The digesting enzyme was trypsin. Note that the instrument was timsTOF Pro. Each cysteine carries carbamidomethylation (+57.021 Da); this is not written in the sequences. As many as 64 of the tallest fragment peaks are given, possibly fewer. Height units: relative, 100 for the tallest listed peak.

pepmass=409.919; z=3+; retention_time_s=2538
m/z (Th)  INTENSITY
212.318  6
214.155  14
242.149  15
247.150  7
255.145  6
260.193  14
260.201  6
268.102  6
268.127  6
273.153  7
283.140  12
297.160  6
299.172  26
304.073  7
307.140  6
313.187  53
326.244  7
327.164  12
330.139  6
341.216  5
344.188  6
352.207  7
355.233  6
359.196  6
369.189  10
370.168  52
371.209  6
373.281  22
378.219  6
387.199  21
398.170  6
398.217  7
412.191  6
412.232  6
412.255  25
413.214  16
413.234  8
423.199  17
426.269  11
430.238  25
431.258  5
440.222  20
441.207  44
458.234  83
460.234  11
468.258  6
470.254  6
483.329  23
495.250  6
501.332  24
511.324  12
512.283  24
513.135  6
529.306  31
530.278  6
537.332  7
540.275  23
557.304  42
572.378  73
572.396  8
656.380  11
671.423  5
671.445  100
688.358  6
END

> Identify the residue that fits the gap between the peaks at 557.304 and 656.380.
The gap is 99.076, which matches valine (V), residue mass 99.068.

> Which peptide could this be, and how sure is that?
KGSNAVVAQLIK
Match confidence: very strong

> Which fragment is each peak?
- int(QL-CO), 214.16
- int(QL), 242.15
- b3-H2O, 255.15
- y2, 260.19
- b3, 273.15
- int(VAQ), 299.17
- int(AQL), 313.19
- int(GSNA), 330.14
- int(AVVA), 341.22
- int(QLI), 355.23
- b4-H2O, 369.19
- b4-NH3, 370.17
- y3, 373.28
- b4, 387.20
- int(VAQL), 412.26
- int(AQLI), 426.27
- a5, 430.24
- b5-H2O, 440.22
- b5-NH3, 441.21
- b5, 458.23
- y4-H2O, 483.33
- y4, 501.33
- a6, 529.31
- b6-NH3, 540.28
- b6, 557.30
- y5, 572.38
- b7, 656.38
- y6, 671.45

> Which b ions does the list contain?
b3, b4, b5, b6 and b7.

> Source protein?
Quinol:cytochrome c oxidoreductase iron-sulfur protein (SAMN05444388_101280, A0A1M5G6W1), residues 383 to 394.

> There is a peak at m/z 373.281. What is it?
The ion observed at m/z 373.281 is y3. It represents the last 3 residues (LIK), charge 1+.

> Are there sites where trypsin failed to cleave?
The peptide has 1, after K1.